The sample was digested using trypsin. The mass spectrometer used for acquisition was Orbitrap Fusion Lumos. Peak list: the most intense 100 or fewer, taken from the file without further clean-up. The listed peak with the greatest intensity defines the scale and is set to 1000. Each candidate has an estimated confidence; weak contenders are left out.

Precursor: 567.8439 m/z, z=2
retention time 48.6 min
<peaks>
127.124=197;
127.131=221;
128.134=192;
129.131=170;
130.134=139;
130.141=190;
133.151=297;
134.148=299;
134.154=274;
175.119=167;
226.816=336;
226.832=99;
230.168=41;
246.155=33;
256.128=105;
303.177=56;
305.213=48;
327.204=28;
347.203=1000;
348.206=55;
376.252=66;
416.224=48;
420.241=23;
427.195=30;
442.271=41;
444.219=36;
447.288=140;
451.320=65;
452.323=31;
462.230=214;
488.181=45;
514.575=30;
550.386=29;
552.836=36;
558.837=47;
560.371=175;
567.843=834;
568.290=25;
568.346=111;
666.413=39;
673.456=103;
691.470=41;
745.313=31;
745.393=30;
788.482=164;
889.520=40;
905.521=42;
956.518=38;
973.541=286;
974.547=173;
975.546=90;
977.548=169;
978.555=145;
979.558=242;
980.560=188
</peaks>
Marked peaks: 175.119 y1+, 246.155 y2+, 347.203 y3+, 462.230 y4+, 376.252 b1+, 447.288 b2+, 560.371 b3+, 673.456 b4+, 788.482 b5+, 444.219 y4-H2O+, 558.837 precursor-H2O++, 567.843 precursor++, 305.213 intact tag, 127.124 reporter ion, 127.131 reporter ion, 128.134 reporter ion, 129.131 reporter ion, 130.134 reporter ion, 130.141 reporter ion, 133.151 reporter ion, 134.148 reporter ion, 134.154 reporter ion, 348.206 y3+ isotope, 568.346 precursor++ isotope
Likeliest peptide: (+304.21)-AAILN(+0.98)TAR - 0.99
Formula: C43[13C]7H88N12[15N]2O15; Calculated monoisotopic mass: 1133.6729 Da; Precursor mass error: +0.3 ppm; Share of listed intensity explained: 66%; Cleavages seen: 7 of 7; Observed mass: 1133.673 Da